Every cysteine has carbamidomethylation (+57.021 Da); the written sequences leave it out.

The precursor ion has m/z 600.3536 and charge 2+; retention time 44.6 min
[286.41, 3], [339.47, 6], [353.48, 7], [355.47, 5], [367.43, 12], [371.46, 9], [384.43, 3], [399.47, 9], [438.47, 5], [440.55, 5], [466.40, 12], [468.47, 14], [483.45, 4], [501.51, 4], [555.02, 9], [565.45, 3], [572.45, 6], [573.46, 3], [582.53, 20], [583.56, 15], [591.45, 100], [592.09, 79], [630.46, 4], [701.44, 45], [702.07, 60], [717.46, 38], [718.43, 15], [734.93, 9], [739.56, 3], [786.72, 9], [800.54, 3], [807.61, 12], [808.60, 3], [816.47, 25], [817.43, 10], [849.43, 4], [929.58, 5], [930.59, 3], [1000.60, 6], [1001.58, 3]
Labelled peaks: y(5) (501.51), y(6) +E (630.46), y(7) +S (717.46), y(8) +V (816.47), y(9) +L (929.58), y(10) +A (1000.60), b(4)-NH3 (367.43), b(5)-NH3 (466.40), precursor-H2O 2+ (591.45), y(7) iso1 (718.43), y(8) iso1 (817.43), y(9) iso1 (930.59), y(10) iso1 (1001.58)
Top candidate: QAALVSEVAALK - 99%
Modifications: none
Calculated mass: 1198.6921 Da
Share of listed intensity explained: 40%
Source protein: ATPase ARSA2 (ARSA2, A8IXB8)
Location: 338-349
Observed mass: 1198.693 Da
Stretches of unproven order: Q1-A2, V8-K12

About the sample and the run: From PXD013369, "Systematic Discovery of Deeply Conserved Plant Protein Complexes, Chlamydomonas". Taxonomy: Chlamydomonas reinhardtii. Sample conditions: run type: fraction series; material: whole cells; fraction: 50. enzyme=trypsin. Dissociation method: CID. The fragment scans are low resolution (about ±0.5 m/z).